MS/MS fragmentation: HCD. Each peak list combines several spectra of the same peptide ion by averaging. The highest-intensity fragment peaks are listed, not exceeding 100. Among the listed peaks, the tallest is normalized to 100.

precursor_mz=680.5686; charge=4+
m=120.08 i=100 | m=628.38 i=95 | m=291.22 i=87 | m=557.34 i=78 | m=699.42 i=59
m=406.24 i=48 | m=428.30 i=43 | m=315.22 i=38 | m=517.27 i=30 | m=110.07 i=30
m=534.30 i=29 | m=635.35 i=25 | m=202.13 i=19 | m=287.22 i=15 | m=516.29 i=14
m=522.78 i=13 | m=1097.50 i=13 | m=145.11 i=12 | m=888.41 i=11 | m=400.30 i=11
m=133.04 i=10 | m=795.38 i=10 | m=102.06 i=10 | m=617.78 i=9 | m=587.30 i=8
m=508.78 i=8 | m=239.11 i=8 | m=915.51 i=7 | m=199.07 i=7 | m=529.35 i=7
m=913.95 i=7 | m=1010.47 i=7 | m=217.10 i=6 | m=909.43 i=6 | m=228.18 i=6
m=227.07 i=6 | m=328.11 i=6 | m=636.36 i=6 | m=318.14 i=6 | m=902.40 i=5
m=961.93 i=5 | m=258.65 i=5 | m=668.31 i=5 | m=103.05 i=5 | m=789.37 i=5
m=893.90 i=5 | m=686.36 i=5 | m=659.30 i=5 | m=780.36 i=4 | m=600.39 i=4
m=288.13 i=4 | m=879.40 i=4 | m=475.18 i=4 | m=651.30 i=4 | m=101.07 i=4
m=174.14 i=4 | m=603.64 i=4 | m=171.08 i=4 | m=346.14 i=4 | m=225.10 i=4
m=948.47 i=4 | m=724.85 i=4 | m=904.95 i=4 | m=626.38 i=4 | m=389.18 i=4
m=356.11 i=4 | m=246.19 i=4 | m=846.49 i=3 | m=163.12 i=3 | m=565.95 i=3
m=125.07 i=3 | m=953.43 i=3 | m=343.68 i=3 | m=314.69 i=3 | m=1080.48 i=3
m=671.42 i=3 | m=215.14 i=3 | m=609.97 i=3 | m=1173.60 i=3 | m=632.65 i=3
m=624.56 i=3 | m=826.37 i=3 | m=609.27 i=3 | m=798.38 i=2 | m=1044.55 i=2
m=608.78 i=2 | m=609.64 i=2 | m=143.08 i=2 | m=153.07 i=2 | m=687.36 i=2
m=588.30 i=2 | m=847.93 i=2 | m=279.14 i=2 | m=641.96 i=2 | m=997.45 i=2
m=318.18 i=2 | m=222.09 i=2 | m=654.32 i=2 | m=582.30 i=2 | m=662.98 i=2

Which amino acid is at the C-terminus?
Lysine, K.

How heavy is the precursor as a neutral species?
It comes to 2718.245 Da, via (m/z − 1.00728) × 4.

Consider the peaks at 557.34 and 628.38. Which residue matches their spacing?
They sit 71.04 apart, and that matches alanine (A) (residue mass 71.04).

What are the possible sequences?
[iTRAQ4plex]-GILEAAFS[Phospho]EELTHSTNC[Carbamidomethyl]TQDK[iTRAQ4plex] [confident, 99%]

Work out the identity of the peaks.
[(291.22, "y1"), (406.24, "y2"), (534.30, "y3"), (635.35, "y4"), (318.18, "y4²⁺"), (795.38, "y5"), (909.43, "y6"), (1010.47, "y7"), (1097.50, "y8"), (617.78, "y9²⁺"), (668.31, "y10²⁺"), (724.85, "y11²⁺"), (789.37, "y12²⁺"), (202.13, "b1"), (315.22, "b2"), (428.30, "b3"), (557.34, "b4"), (628.38, "b5"), (699.42, "b6"), (846.49, "b7"), (516.29, "y3-H2O"), (517.27, "y3-NH3"), (258.65, "y3-H2O²⁺"), (389.18, "y5-H2O²⁺"), (1080.48, "y8-NH3"), (608.78, "y9-H2O²⁺"), (609.27, "y9-NH3²⁺"), (659.30, "y10-H2O²⁺"), (780.36, "y12-H2O²⁺"), (888.41, "y14-H3PO4²⁺"), (961.93, "y15-H3PO4²⁺"), (997.45, "y16-H3PO4²⁺"), (915.51, "b8-H3PO4"), (1044.55, "b9-H3PO4"), (1173.60, "b10-H3PO4"), (913.95, "b16-H3PO4²⁺"), (174.14, "a1"), (287.22, "a2"), (400.30, "a3"), (529.35, "a4"), (600.39, "a5"), (671.42, "a6"), (143.08, "int(AA)"), (215.14, "int(LT)"), (225.10, "int(HS)"), (239.11, "int(TH)"), (101.07, "Imm-Q"), (102.06, "Imm-E"), (110.07, "Imm-H"), (120.08, "Imm-F"), (133.04, "Imm-C(cam)"), (145.11, "intact tag"), (636.36, "y4 isotope")]

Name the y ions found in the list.
y1, y2, y3, y4, y5, y6, y7, y8, y9, y10, y11 and y12.

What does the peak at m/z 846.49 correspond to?
m/z: 846.49 | Ion: b7 | Description: the first 7 residues (GILEAAF), charge 1+

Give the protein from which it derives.
C3a anaphylatoxin chemotactic receptor (C3ar1, O09047), residues 445 to 465.